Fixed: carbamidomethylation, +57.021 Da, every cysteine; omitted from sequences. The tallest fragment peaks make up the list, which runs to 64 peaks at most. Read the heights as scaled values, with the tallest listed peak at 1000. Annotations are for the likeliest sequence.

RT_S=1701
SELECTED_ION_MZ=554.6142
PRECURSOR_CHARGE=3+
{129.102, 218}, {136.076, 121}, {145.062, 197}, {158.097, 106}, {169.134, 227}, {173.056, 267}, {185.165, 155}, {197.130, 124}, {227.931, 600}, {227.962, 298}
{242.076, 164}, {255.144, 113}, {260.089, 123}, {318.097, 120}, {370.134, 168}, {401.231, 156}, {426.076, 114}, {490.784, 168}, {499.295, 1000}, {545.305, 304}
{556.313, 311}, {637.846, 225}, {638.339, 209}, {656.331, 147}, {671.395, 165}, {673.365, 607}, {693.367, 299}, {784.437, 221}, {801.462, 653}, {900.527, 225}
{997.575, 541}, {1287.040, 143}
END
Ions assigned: y4 (545.305); y5 (673.365); y6 (801.462); y6(2+) (401.231); y7 (900.527); y8 (997.575); y8(2+) (499.295); y9(2+) (556.313); y10(2+) (637.846); b2 (173.056); b3 (260.089); y5-17 (656.331); y6-17 (784.437); y8-17(2+) (490.784); y11-17(2+) (693.367); b3-18 (242.076); b4-18 (370.134); a2 (145.062); internal-PV-28 (169.134); internal-PV (197.130); imm. Y (136.076)
Sequence: DGSQYNPVKQQLER
P(correct): 99%
Next best: none
Modifications: none; Mass error: +2.3 ppm; Backbone bonds with an ion: 9 of 13; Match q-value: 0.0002; Measured neutral mass: 1660.821 Da; Stretches of unproven order: D1-G2, Q11-R14

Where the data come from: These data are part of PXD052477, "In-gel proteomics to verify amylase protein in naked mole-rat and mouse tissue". Species in the dataset: Mus musculus and Heterocephalus glaber. Recorded for this sample: extract: in-gel tryptic digest. The digest was prepared with trypsin. The instrument was Orbitrap Exploris 480, and the fragmentation method was HCD.